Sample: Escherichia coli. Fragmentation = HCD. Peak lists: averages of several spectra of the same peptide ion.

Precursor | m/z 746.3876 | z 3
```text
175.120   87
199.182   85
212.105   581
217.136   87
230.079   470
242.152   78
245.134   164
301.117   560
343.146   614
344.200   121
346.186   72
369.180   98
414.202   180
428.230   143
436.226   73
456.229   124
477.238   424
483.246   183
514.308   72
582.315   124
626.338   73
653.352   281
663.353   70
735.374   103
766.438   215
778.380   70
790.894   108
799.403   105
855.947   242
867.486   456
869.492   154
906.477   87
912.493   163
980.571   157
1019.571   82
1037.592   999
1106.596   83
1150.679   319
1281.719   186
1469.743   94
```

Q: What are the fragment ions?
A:
y4: 436.226
y7: 663.353
y8: 778.380
y9: 906.477
y10: 1019.571
y11: 1106.596
y14: 1469.743
y14(2+): 735.374
y15(2+): 799.403
y16(2+): 855.947
y17(2+): 912.493
b2: 230.079
b3: 301.117
b4: 414.202
y15-NH3(2+): 790.894

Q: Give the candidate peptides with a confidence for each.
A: DNALILQTDFSLKDGAVSAMK
Probability correct: 99%

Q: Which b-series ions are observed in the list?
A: b2, b3 and b4.

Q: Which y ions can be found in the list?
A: y4, y7, y8, y9, y10, y11, y14, y15, y16 and y17.